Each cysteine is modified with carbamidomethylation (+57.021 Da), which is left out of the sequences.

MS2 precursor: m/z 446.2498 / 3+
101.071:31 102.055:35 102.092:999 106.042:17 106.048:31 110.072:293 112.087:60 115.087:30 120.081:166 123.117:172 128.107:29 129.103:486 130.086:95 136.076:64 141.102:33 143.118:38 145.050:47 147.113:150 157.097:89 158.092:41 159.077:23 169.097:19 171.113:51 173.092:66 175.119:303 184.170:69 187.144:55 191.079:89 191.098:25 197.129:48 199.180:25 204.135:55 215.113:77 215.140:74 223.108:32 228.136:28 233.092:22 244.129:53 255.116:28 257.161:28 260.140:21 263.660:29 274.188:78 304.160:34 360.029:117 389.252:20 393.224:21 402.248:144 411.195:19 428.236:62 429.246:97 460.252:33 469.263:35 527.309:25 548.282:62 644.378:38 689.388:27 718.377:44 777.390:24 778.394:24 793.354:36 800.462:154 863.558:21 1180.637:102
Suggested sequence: GVGVSHGVAIGEVR
Match probability: 0.99
Mass error: +1.2 ppm
Matched intensity: 35%
Protein: Phosphoenolpyruvate-protein phosphotransferase (ptsI, A0ABY3ZB37)
Residues: 7-20
Species: Streptomyces rimosus
Measured neutral mass: 1335.728 Da
Order not fixed by the main ion series: G1-V2, G3-S5, G7-V8, A9-I10, G11-E12
Fragment matches: {"immonium E": 102.055, "immonium H": 110.072, "immonium R-NH3": 112.087, "a2": 129.103, "b2": 157.097, "y1-NH3": 158.092, "y1": 175.119, "int GVA": 228.136, "int GVS": 244.129, "y2-NH3": 257.161, "b6-H2O++": 260.140, "y2": 274.188, "y4": 460.252, "y9++": 469.263, "y6": 644.378, "y8": 800.462, "y12": 1180.637}

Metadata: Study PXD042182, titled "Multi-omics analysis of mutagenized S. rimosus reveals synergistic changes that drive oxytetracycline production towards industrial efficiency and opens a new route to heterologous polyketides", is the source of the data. The biological material was derived from Streptomyces rimosus subsp. rimosus. The peptides come from proteins digested with trypsin. Acquisition instrument: Q Exactive HF. Multiply charged fragments may be listed at their singly charged m/z, since the data were charge-deconvoluted.